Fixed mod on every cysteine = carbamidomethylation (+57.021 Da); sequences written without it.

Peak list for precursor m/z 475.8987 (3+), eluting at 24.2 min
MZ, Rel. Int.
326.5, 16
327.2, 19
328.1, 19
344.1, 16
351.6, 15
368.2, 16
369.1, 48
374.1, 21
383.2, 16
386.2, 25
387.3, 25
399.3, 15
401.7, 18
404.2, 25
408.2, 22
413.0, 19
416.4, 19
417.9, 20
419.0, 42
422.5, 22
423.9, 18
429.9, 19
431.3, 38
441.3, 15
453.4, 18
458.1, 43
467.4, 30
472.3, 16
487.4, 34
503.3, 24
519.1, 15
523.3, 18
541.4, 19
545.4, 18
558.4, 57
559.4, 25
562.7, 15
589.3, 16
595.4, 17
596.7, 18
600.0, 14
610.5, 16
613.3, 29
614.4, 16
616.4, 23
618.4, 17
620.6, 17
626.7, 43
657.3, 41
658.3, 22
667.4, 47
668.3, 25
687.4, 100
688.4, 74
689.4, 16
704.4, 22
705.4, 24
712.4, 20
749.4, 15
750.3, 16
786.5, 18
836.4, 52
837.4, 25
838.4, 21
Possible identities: {"TNSQKGASSTWMK": "moderate, 80%"}
Peak identities: 431.3 b4 or b9++; 562.7 y10++; 616.4 b6; 687.4 b7

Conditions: The sample was prepared from Homo sapiens. Cleaved with trypsin. Instrument used: Orbitrap Fusion. Fragmentation used: HCD. Fragment m/z values are accurate only to about 0.5.